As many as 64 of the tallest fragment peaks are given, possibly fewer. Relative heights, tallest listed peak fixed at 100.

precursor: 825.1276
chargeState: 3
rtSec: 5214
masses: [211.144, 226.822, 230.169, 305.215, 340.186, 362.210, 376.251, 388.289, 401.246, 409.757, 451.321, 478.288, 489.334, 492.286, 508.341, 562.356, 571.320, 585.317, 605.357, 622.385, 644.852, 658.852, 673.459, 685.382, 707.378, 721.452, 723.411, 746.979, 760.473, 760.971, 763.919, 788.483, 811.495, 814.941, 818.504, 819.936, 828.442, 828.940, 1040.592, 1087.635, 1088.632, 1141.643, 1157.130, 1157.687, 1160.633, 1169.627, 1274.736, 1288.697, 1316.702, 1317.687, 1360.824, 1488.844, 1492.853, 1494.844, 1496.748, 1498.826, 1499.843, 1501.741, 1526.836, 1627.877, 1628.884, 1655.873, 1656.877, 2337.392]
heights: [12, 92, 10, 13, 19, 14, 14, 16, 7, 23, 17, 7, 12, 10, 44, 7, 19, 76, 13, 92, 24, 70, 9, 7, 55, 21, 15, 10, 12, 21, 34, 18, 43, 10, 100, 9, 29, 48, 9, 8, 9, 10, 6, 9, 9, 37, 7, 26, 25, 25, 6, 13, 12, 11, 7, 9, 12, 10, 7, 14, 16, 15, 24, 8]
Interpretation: [+304.2071]-RFDFLGEFPLEPVNGK[+304.2071]
P(correct): 99%
Not ruled out: n/a
Formula: C104[13C]14H179N23[15N]4O30
Monoisotopic mass: 2472.3662 Da
Precursor error: -2.1 ppm
Share of listed intensity explained: 65%
Cleavages seen: 12 of 15
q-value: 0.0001
Measured neutral mass: 2472.361 Da
Residues the ladder does not order: R1-D3, F4-L5
Annotation:
y5 818.504
y3 622.385
b7(2+) 585.317
b8(2+) 658.852
b9(2+) 707.378
b11(2+) 13C 828.940
y2 508.341
b7 1169.627
b10(2+) 763.919
b11(2+) 828.442
a8 1288.697
b8 1316.702
b11 13C 1656.877
y5(2+) 409.757
y4 721.452
PLE internal 340.186
y1 451.321
a11 13C 1628.884
b11 1655.873
b3 723.411
a11 1627.877
b3(2+) 362.210
y3-NH3 605.357
whole tag 305.215
PL internal 211.144
b5(2+) 492.286
y8 1157.687
b11-NH3(2+) 819.936
b6 1040.592
y5-NH3(2+) 401.246
b10 1526.836

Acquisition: Proteins were cut into peptides with trypsin. The peptides were measured on Orbitrap Fusion Lumos.